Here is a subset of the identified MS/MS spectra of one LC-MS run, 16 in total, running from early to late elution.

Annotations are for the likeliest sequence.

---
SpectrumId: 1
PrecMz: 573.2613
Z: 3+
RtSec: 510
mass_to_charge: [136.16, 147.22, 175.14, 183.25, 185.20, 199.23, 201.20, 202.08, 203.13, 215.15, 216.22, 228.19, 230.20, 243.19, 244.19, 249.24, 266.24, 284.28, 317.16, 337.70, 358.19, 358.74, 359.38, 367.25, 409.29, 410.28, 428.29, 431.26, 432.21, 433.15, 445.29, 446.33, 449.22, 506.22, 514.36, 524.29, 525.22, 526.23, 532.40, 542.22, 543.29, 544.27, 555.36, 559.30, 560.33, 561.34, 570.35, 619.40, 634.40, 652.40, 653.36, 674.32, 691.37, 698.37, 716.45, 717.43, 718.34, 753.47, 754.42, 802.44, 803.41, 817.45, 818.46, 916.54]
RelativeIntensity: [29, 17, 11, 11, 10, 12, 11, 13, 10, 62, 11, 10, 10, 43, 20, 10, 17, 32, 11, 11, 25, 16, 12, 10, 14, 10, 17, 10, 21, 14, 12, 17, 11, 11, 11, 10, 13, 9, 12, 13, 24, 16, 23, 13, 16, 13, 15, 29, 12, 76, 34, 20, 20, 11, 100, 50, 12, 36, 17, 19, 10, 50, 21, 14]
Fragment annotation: 716.45: y6, 215.15: a2, 717.43: y6 iso1, 817.45: y7, 243.19: b2, 284.28: y2, 619.40: y5, 358.19: b3, 818.46: y7 iso1, 674.32: b6, 802.44: b7, 147.22: y1, 266.24: y2-H2O, 358.74: y6++, 409.29: y7++, 916.54: y8, 559.30: b5, 532.40: y4, 445.29: b4, 431.26: y3, 803.41: b7 iso1
What it could be:
* IEDSNDQVTPSTM[+15.9949]HK [0.99]

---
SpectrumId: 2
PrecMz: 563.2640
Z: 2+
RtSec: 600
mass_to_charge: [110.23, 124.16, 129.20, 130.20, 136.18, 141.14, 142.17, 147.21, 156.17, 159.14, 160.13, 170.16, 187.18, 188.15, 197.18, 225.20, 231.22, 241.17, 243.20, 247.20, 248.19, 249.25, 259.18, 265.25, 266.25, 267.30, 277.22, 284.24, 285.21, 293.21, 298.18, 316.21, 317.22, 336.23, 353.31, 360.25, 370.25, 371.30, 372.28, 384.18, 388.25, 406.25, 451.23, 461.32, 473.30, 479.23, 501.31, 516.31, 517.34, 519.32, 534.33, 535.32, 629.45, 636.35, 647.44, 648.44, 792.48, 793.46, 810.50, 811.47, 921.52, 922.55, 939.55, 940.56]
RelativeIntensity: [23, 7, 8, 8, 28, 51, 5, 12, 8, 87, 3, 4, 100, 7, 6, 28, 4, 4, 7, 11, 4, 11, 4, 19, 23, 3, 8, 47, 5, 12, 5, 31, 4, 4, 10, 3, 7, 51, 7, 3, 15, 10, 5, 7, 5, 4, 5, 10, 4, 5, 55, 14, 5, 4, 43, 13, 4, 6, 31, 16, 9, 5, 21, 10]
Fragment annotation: 187.18: b2, 159.14: a2, 534.33: y4, 371.30: y3, 284.24: y2, 647.44: y5, 810.50: y6, 316.21: b3, 136.18: imm Y, 266.25: y2-H2O, 110.23: imm H, 939.55: y7, 811.47: y6 iso1, 535.32: y4 iso1, 648.44: y5 iso1, 147.21: y1, 353.31: y3-H2O, 516.31: y4-H2O, 940.56: y7 iso1, 921.52: y7-H2O, 130.20: y1-NH3, 129.20: y1-H2O, 372.28: y3 iso1, 793.46: y6-NH3, 629.45: y5-H2O, 298.18: b3-H2O, 451.23: a4, 170.16: b2-NH3, 479.23: b4, 792.48: y6-H2O
What it could be:
* GEEYLYSHK [0.99]

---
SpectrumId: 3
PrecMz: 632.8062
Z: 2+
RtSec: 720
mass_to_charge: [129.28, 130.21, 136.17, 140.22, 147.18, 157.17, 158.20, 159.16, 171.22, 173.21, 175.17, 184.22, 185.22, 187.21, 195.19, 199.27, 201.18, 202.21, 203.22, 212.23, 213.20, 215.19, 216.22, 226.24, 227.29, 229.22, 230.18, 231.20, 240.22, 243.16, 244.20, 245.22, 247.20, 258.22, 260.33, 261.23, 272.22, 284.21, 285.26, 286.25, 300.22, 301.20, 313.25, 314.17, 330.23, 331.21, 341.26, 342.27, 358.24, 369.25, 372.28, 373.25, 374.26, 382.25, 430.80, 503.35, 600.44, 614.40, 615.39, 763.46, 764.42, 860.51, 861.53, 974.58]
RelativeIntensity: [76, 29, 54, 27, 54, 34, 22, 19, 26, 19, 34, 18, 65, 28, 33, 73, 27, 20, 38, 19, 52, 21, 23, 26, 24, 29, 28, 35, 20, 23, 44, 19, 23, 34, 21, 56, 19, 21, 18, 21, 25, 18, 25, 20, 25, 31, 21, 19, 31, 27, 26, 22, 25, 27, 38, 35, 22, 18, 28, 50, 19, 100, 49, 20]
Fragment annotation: 860.51: y7, 261.23: y2, 147.18: y1, 136.17: imm Y, 213.20: b2-H2O, 763.46: y6, 861.53: y7 iso1, 430.80: y7++, 203.22: a2, 503.35: y4, 231.20: b2, 382.25: y6++, 372.28: y3-H2O, 300.22: b3-H2O, 243.16: y2-H2O, 764.42: y6 iso1
What it could be:
* ETSSPPYIENK [0.99]

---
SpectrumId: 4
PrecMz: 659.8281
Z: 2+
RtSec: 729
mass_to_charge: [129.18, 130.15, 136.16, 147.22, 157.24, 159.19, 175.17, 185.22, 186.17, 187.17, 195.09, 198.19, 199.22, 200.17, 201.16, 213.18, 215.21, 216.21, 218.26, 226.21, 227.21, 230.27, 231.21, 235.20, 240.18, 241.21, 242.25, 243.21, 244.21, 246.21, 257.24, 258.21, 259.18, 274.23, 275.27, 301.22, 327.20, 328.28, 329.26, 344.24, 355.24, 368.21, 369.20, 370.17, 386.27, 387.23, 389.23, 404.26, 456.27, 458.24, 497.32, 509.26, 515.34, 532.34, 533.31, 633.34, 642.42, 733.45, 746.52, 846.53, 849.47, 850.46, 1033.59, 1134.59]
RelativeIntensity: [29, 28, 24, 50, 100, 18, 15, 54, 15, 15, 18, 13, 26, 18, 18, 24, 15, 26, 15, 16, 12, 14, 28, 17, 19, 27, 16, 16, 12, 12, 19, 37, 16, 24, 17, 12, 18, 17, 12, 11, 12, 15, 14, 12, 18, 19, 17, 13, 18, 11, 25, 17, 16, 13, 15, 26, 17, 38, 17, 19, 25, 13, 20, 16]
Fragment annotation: 157.24: a2, 185.22: b2, 147.22: y1, 258.21: a3, 129.18: y1-H2O, 633.34: y5, 1033.59: y9, 257.24: y2-H2O, 387.23: y3-NH3, 386.27: y3-H2O, 746.52: y6, 515.34: y4-NH3, 1134.59: y10, 404.26: y3, 532.34: y4, 458.24: b5
What it could be:
* ALTGDDLTQEQK [0.99]

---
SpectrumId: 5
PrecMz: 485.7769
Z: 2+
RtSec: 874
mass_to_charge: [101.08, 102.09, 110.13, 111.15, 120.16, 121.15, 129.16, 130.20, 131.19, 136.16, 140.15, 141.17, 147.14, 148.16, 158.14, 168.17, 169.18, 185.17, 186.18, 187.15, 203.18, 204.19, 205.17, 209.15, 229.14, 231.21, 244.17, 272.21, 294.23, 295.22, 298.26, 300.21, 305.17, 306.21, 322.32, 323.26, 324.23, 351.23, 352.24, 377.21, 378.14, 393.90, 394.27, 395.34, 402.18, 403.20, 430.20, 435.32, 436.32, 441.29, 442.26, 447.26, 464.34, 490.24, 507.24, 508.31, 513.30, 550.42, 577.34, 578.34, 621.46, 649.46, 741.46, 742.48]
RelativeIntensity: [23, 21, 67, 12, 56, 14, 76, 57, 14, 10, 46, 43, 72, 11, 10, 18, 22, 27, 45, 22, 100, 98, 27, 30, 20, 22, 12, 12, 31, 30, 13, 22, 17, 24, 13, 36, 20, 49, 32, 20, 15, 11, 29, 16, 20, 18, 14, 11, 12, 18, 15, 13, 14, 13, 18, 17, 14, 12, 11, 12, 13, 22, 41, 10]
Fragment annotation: 129.16: y1-H2O, 147.14: y1, 110.13: imm H, 120.16: imm F, 351.23: y3, 186.18: b2, 323.26: b3, 394.27: b4, 306.21: b3-NH3, 169.18: b2-NH3, 377.21: b4-NH3, 507.24: b5, 168.17: b2-H2O, 305.17: b3-H2O, 464.34: y4, 577.34: y5, 158.14: a2
What it could be:
* ANHALIFGK [0.99]

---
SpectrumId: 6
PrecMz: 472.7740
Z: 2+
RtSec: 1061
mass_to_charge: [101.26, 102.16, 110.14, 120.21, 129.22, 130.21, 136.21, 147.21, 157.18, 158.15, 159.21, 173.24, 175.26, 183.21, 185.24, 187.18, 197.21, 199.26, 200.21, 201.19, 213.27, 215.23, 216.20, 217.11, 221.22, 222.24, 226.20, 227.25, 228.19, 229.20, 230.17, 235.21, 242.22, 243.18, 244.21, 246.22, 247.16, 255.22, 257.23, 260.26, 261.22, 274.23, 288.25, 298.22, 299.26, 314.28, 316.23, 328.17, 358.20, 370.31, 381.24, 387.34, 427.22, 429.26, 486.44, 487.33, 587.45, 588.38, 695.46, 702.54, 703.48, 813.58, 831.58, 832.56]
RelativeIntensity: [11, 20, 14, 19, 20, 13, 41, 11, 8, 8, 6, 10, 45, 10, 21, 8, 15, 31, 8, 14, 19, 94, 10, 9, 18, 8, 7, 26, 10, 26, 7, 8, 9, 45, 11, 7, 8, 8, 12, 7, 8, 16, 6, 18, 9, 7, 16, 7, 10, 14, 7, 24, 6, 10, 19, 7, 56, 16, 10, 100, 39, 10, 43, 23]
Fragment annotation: 702.54: y6, 215.23: a2, 587.45: y5, 243.18: b2, 175.26: y1, 831.58: y7, 703.48: y6 iso1, 387.34: y3, 832.56: y7 iso1, 486.44: y4, 588.38: y5 iso1, 274.23: y2, 370.31: y3-NH3, 257.23: y2-NH3, 358.20: b3, 158.15: y1-NH3, 157.18: y1-H2O, 487.33: y4 iso1, 226.20: b2-NH3
What it could be:
* LEDTVLVR [0.99]

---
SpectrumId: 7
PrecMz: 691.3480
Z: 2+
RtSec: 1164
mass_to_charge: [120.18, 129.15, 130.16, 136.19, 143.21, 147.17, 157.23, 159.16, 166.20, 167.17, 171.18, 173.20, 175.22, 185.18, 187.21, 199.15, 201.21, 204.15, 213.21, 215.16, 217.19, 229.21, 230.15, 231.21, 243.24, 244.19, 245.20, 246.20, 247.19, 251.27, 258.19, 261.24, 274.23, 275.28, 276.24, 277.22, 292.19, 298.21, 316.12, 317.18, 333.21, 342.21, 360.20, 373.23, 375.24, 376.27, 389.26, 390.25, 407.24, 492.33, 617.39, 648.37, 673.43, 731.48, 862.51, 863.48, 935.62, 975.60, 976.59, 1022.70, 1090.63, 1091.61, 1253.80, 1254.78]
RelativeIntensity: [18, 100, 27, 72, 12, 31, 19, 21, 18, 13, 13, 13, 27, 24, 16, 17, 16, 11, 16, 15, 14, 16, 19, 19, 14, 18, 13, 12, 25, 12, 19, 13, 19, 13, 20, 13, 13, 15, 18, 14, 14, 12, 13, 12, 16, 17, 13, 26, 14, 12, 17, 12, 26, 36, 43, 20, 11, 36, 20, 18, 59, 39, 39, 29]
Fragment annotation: 136.19: imm Y, 1090.63: y9, 862.51: y7, 1253.80: y10, 1091.61: y9 iso1, 975.60: y8, 731.48: y6, 1254.78: y10 iso1, 175.22: y1, 390.25: y3 or b3-NH3, 276.24: y2, 976.59: y8 iso1, 863.48: y7 iso1, 157.23: y1-H2O, 274.23: b2-H2O, 617.39: y5, 407.24: b3, 292.19: b2, 389.26: b3-H2O, 373.23: y3-NH3, 492.33: a4
What it could be:
* KYDLMNNINTR [0.99]

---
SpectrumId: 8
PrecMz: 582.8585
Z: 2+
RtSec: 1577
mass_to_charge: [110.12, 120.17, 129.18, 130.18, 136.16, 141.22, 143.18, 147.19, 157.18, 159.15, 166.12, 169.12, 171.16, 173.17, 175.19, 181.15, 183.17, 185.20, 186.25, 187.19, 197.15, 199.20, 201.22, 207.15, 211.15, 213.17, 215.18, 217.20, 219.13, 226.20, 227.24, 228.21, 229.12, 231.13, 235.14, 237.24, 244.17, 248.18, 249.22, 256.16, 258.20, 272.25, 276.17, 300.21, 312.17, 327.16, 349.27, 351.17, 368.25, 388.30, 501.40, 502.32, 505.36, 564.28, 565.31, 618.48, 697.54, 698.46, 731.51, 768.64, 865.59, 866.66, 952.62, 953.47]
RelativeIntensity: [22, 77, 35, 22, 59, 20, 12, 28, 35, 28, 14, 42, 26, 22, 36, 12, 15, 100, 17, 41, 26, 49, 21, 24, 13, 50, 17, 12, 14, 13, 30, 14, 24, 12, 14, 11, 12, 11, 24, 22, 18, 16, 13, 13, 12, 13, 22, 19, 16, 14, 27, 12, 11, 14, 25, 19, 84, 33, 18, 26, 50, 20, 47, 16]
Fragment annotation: 185.20: a2, 697.54: y6, 865.59: y8, 213.17: b2, 952.62: y9, 175.19: y1, 157.18: y1-H2O, 698.46: y6 iso1, 501.40: y4, 768.64: y7, 565.31: b6, 349.27: y6++, 866.66: y8 iso1, 272.25: a3, 953.47: y9 iso1, 388.30: y3, 300.21: b3
What it could be:
* LVSPAPVLVNR [0.99]

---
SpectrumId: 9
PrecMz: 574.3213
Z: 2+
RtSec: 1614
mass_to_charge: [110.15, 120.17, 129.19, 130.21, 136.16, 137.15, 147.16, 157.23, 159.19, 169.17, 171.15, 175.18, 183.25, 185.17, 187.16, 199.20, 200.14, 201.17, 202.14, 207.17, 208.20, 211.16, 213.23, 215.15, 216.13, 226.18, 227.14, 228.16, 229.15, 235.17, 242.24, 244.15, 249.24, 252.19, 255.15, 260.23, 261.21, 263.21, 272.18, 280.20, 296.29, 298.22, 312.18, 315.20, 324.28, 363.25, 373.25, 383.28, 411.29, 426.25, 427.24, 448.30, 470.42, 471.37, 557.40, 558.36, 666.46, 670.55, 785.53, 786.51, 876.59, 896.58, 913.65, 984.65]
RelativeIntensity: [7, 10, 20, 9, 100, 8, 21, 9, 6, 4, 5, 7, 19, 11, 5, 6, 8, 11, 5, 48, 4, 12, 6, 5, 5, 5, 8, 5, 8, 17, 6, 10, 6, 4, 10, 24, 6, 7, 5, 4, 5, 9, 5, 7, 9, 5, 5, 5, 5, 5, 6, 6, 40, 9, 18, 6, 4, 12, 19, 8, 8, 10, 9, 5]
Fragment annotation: 207.17: a2, 470.42: y4, 260.23: y2, 147.16: y1, 129.19: y1-H2O, 785.53: y7, 557.40: y5, 235.17: b2, 670.55: y6, 896.58: y8-NH3, 913.65: y8, 471.37: y4 iso1, 786.51: y7 iso1, 242.24: y2-H2O, 558.36: y5 iso1, 373.25: y3, 363.25: b3
What it could be:
* YAQDLSPILK [0.99]

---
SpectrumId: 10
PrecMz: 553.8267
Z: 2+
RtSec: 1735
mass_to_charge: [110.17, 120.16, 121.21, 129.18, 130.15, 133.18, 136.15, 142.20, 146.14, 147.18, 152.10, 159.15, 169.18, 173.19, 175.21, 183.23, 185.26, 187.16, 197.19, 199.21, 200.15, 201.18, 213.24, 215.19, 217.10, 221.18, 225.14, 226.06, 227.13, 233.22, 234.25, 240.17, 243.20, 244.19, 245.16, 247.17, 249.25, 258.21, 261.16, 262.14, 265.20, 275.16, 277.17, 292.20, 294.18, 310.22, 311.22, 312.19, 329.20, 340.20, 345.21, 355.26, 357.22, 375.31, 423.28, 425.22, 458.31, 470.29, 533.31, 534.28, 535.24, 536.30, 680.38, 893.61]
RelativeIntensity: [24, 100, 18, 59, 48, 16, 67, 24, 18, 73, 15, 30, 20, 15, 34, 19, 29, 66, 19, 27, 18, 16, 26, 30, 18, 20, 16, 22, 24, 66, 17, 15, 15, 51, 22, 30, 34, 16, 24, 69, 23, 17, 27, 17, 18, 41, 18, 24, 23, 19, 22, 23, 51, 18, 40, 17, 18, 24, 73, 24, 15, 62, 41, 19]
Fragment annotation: 147.18: y1, 136.15: imm Y, 187.16: a2, 536.30: y4, 129.18: y1-H2O, 310.22: y2, 423.28: y3, 215.19: b2, 312.19: b3-H2O, 197.19: b2-H2O, 458.31: b4, 292.20: y2-H2O
What it could be:
* LTDQLIIYK [0.99]

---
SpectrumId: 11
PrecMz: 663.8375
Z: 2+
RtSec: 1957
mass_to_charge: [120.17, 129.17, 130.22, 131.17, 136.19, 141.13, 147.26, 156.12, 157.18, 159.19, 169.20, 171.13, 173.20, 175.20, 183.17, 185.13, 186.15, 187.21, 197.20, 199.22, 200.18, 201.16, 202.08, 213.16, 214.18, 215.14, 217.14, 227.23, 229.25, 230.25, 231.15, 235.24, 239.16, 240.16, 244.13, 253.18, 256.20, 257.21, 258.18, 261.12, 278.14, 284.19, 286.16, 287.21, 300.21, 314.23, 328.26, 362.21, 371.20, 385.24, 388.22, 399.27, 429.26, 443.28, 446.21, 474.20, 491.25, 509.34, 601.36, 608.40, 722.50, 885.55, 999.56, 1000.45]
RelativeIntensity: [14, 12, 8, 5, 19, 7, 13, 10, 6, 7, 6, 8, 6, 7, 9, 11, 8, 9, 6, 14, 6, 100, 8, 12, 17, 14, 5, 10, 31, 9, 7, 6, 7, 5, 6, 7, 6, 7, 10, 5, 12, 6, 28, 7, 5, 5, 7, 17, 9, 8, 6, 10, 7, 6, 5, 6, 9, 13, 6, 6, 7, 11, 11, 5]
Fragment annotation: 201.16: a2, 229.25: b2, 136.19: imm Y, 362.21: y3, 120.17: imm F, 509.34: y4, 147.26: y1, 129.17: y1-H2O, 999.56: y8, 885.55: y7, 258.18: y2-NH3, 491.25: y4-H2O or y8-H2O++, 722.50: y6, 328.26: b3, 257.21: y2-H2O, 608.40: y5, 443.28: y7++, 1000.45: y8 iso1, 300.21: a3
What it could be:
* DIVNYNVFSQK [0.99]

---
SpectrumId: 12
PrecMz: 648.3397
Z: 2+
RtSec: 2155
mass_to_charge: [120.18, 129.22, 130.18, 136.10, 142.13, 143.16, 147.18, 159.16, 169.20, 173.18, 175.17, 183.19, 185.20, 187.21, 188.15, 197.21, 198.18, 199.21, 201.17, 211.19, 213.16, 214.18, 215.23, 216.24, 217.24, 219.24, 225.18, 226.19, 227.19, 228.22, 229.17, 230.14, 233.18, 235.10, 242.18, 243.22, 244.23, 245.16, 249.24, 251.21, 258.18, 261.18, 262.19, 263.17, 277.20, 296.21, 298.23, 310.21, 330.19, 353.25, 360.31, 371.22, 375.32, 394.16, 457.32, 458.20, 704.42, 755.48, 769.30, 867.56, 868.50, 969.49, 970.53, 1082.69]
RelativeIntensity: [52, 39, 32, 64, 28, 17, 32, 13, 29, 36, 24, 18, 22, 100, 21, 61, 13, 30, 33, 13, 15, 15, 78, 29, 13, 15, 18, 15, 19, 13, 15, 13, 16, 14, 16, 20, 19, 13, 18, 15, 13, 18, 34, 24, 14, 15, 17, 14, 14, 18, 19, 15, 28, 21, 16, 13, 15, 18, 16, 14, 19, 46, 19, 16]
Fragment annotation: 187.21: a2, 215.23: b2, 136.10: imm Y, 197.21: b2-H2O, 129.22: y1-H2O, 262.19: y2, 147.18: y1, 375.32: y3, 310.21: b3-H2O, 867.56: y7
What it could be:
* LTITVDDYLDK [0.99]

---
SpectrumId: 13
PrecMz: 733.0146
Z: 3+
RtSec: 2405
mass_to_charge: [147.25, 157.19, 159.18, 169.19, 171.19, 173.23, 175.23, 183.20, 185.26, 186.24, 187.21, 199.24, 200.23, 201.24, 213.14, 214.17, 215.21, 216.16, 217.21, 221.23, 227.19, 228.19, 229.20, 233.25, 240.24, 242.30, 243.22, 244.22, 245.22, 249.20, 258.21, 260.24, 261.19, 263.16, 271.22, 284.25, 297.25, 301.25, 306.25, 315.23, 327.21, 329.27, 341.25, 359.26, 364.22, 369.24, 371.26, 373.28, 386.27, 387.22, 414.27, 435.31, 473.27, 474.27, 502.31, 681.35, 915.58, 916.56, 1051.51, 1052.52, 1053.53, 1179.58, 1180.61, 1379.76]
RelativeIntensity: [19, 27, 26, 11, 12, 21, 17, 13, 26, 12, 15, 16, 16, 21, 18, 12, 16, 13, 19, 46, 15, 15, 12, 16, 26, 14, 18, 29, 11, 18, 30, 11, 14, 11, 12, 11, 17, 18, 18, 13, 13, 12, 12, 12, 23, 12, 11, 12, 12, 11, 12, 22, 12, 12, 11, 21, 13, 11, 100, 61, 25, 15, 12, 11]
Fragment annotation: 1051.51: y9, 1052.52: y9 iso1, 258.21: b3, 157.19: b2, 240.24: b3-H2O, 435.31: y3, 681.35: y5, 306.25: y2, 175.23: y1, 1179.58: y10, 1180.61: y10 iso1, 341.25: y5++, 502.31: b5-H2O, 1379.76: y12
What it could be:
* GVTFDAGGISLKPSADMDEMR [0.90]

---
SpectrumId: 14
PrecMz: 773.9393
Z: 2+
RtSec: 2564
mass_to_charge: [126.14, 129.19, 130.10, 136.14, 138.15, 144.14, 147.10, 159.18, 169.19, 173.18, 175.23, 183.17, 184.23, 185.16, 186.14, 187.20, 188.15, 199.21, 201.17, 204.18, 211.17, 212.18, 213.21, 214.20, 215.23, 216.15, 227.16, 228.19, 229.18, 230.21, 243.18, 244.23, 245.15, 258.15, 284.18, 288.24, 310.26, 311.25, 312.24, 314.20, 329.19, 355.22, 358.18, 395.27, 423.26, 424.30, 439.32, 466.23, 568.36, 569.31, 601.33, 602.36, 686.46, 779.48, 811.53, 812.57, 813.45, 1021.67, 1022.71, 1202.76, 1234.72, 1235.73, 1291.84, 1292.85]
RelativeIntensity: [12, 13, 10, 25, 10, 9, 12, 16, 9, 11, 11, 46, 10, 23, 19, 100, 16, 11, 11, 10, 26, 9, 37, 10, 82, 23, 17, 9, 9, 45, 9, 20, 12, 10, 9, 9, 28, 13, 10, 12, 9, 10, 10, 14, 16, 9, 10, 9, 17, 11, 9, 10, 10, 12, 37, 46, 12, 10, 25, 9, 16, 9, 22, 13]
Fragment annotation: 187.20: a2, 215.23: b2, 811.53: y7, 244.23: y2, 227.16: y2-NH3, 129.19: y1-H2O, 314.20: b3, 147.10: y1, 355.22: y3-H2O, 1021.67: y9, 601.33: y5
What it could be:
* TIVPDPIPIVEEPK [0.99]

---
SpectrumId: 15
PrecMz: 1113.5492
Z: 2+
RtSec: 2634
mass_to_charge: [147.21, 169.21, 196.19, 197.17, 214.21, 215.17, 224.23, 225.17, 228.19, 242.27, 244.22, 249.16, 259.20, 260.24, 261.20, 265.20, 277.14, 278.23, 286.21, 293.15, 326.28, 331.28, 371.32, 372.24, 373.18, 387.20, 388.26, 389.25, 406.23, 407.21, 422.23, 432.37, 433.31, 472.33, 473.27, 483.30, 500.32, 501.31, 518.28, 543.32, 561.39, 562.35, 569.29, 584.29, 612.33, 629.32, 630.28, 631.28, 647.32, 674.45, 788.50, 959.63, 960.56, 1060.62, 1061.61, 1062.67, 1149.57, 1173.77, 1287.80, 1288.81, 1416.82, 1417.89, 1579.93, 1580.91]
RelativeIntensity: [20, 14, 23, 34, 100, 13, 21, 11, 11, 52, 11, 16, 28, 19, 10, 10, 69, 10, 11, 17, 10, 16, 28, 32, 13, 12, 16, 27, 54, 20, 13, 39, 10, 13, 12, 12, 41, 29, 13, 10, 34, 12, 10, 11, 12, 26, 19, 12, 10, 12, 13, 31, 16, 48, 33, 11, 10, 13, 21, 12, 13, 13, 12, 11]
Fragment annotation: 214.21: a2, 242.27: b2, 1060.62: y10, 500.32: b4-H2O, 432.37: y4, 561.39: y5, 1061.61: y10 iso1, 372.24: b3-NH3, 959.63: y9, 371.32: b3-H2O, 389.25: b3, 629.32: b5-H2O, 224.23: b2-H2O, 1287.80: y12, 147.21: y1, 260.24: y2, 331.28: y3, 960.56: y9 iso1, 1417.89: y13 iso1, 1173.77: y11, 1416.82: y13, 518.28: b4, 788.50: y7, 674.45: y6, 1288.81: y12 iso1, 1579.93: y14, 562.35: y5 iso1, 1580.91: y14 iso1, 433.31: y4 iso1, 647.32: b5, 1149.57: b9-NH3, 543.32: y5-H2O
What it could be:
* QIFEEYENITGNNIETAIK [0.99]

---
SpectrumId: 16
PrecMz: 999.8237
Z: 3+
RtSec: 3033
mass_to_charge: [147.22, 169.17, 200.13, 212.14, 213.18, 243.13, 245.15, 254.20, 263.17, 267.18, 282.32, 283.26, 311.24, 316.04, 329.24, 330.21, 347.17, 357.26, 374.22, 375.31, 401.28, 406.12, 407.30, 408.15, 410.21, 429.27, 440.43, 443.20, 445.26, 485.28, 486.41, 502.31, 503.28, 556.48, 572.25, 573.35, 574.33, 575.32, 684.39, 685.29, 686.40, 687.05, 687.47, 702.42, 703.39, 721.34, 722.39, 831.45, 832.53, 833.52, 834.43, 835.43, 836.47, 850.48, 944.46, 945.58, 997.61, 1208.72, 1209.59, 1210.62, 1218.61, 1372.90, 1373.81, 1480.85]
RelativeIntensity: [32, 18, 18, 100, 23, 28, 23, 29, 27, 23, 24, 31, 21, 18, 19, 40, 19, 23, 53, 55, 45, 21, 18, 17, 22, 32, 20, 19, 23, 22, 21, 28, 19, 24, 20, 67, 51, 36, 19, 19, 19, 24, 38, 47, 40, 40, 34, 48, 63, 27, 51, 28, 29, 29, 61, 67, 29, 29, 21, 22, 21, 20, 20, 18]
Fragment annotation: 573.35: y5, 944.46: y8, 374.22: y3, 834.43: b7, 831.45: y7, 702.42: y6, 721.34: b6, 429.27: b4, 147.22: y1, 1208.72: b10, 997.61: b8, 502.31: y4, 835.43: b7 iso1, 357.26: y3-NH3, 245.15: b2, 485.28: y4-NH3, 1209.59: b10 iso1, 686.40: b11++, 684.39: y6-H2O, 316.04: b3
What it could be:
* FPAIYEIYPNYFFDSSVIEEAQNLK [0.99]

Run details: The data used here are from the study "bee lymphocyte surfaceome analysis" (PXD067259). The sample was sourced from Apis mellifera. Cleaved with trypsin. MS/MS on Orbitrap Exploris 240, fragmentation by HCD. The fragment scans are low resolution (about ±0.5 m/z).